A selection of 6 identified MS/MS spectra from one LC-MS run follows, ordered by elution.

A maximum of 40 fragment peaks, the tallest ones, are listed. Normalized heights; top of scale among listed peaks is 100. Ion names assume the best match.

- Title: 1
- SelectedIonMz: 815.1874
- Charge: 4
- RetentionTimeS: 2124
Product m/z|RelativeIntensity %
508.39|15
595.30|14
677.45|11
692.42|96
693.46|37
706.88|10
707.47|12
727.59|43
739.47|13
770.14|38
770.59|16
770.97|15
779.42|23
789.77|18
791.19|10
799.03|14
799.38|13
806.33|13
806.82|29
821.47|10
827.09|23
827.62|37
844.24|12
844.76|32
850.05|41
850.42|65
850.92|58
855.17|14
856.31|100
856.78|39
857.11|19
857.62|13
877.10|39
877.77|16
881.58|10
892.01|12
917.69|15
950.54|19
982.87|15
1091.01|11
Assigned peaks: {"y2": 508.39, "y3": 595.30, "y4": 692.42, "y5": 779.42, "y7": 950.54, "b11 2+": 877.10, "b16 3+": 770.14, "b19 3+": 856.31, "y18 3+ or b15 3+": 727.59, "y18 2+ or b15 2+": 1091.01, "y4 13C": 693.46}
Plausible peptides:
1) [+304.2071]-K[+304.2071]GGQVHHGTQNPSQDQGNSPSGK[+304.2071] - probable
Chemical formula: C118[13C]21H224N38[15N]6O45; Precursor error: +2.6 ppm; Neutral mass: 3256.720 Da

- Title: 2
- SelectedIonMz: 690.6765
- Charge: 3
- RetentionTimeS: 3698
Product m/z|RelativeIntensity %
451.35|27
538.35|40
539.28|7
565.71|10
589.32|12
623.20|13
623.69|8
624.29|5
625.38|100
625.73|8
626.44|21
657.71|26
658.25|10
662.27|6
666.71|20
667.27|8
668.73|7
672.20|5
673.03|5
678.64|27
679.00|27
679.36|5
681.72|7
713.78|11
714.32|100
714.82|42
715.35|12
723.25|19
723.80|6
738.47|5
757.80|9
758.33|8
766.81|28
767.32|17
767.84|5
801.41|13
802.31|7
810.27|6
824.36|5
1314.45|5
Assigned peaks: {"y1": 451.35, "y2": 538.35, "y3": 625.38, "y4": 738.47, "b6 2+": 565.71, "b7 2+": 623.20, "b8 2+": 666.71, "b9 2+": 723.25, "b10 2+": 766.81, "b11 2+": 810.27, "b8-H2O 2+": 657.71, "b9-H2O 2+": 714.32, "b10-H2O 2+": 757.80, "b11-H2O 2+": 801.41, "y2 13C": 539.28}
Plausible peptides:
1) [+304.2071]-YMC[+57.0215]ENQDSISSK[+304.2071] - probable
Chemical formula: C74[13C]14H142N18[15N]4O30S2; Precursor error: +1.1 ppm; Neutral mass: 2069.008 Da

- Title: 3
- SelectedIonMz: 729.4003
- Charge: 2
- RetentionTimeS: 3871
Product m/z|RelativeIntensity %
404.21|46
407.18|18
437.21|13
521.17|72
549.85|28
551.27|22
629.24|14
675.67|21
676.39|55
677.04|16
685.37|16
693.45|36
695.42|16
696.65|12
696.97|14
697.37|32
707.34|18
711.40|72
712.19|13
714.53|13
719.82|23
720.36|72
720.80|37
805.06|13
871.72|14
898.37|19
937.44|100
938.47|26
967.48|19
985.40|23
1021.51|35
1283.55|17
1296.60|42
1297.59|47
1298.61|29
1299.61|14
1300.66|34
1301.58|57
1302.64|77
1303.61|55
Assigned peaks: {"y8": 937.44, "b2": 521.17, "b5": 898.37, "b6": 985.40, "b9": 1283.55, "b6-H2O": 967.48, "parent-H2O 2+": 720.36, "y8 13C": 938.47}
Plausible peptides:
1) [+304.2071]-TDYTLSIANR - probable
Chemical formula: C57[13C]7H105N15[15N]2O21; Precursor error: +1.0 ppm; Neutral mass: 1456.786 Da

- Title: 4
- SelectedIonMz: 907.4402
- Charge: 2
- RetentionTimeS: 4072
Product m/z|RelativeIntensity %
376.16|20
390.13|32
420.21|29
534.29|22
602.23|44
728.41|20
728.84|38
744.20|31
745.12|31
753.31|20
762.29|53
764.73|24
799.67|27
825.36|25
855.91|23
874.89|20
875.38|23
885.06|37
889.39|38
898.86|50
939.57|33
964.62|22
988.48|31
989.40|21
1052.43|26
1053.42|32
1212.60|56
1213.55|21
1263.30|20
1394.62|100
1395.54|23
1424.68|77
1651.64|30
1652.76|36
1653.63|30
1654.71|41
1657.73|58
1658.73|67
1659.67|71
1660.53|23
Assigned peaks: {"y3": 390.13, "y5": 602.23, "y6": 762.29, "y7": 875.38, "y8": 988.48, "y11": 1394.62, "b1": 420.21, "b2": 534.29, "b5": 939.57, "b6": 1052.43, "b7": 1212.60, "b9": 1424.68, "y8 13C": 989.40, "b7 13C": 1213.55, "y11 13C": 1395.54}
Plausible peptides:
1) [+304.2071]-DNYELLC[+57.0215]PDNTR - secure
Chemical formula: C70[13C]7H121N19[15N]2O27S; Precursor error: +1.2 ppm; Neutral mass: 1812.866 Da

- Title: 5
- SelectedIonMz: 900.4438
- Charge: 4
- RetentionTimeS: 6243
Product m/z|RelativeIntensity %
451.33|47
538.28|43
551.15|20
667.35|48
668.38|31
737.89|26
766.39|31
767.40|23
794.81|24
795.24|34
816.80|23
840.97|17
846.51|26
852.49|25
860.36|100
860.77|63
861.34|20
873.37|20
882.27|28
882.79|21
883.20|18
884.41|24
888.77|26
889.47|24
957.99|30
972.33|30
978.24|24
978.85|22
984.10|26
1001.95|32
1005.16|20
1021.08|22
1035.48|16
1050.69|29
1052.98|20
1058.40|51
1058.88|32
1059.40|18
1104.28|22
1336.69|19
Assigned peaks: {"y1": 451.33, "y2": 538.28, "y3": 667.35, "y4": 766.39, "b5": 873.37, "b7 2+": 551.15, "b11 2+": 795.24, "b12 2+": 860.36, "b15 2+": 1001.95, "b16 2+": 1058.40}
Plausible peptides:
1) [+304.2071]-SHC[+57.0215]LAEVENDEMPADLPSLAADYVESK[+304.2071] - probable
Chemical formula: C142[13C]14H246N34[15N]4O54S2; Precursor error: -0.1 ppm; Neutral mass: 3597.746 Da

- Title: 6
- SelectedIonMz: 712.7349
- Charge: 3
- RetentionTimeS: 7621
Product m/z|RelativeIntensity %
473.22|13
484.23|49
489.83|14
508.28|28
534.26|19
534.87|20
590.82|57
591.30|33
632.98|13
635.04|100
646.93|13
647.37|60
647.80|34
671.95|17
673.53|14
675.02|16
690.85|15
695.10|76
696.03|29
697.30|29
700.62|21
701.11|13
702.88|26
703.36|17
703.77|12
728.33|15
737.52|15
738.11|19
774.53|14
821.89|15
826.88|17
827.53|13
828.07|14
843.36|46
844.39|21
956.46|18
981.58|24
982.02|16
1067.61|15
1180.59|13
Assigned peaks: {"y4": 484.23, "y6": 728.33, "y7": 843.36, "y8": 956.46, "b7": 1067.61, "b8": 1180.59, "b8 2+": 590.82, "b9 2+": 647.37, "b12 2+": 826.88, "b15 2+": 981.58, "y7 13C": 844.39}
Plausible peptides:
1) [+304.2071]-TYINSLAILDDEPVIR - probable
Chemical formula: C90[13C]7H159N21[15N]2O30; Precursor error: +1.4 ppm; Neutral mass: 2135.183 Da

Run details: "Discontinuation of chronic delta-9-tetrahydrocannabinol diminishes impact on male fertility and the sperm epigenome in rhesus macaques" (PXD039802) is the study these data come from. Sampled organism(s): Macaca mulatta. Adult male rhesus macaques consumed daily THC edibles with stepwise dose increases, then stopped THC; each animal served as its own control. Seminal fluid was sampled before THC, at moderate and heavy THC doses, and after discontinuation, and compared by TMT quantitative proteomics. Recorded for this sample: run type: fraction series; material: seminal fluid; mixed conditions: pre-THC, moderate THC, heavy THC and post-discontinuation samples plus pooled reference. The enzyme used for digestion was trypsin. What were the spectra measured on? Orbitrap Fusion. The fragment scans are low resolution (about ±0.5 m/z).